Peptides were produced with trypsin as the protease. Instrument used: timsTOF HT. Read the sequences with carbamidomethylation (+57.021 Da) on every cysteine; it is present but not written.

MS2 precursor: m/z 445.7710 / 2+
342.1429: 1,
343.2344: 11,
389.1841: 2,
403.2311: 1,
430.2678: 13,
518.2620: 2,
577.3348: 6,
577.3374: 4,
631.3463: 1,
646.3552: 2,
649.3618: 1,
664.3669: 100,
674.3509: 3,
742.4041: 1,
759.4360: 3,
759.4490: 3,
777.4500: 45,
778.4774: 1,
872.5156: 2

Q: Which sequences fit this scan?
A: ILSFSPVK - 99%

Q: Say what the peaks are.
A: [(343.2344, "y3"), (430.2678, "y4"), (577.3348, "y5"), (646.3552, "y6-H2O"), (664.3669, "y6"), (759.4360, "y7-H2O"), (777.4500, "y7")]

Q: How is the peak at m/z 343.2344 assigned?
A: The m/z 343.2344 peak is y3, meaning the last 3 residues (PVK), charge 1+.

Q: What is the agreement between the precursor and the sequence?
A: A theoretical m/z of 445.7709 puts the error at +0.2 ppm.

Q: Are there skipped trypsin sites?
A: No missed cleavages.

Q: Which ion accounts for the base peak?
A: mz=664.3669; ion=y6; description=the last 6 residues (SFSPVK), charge 1+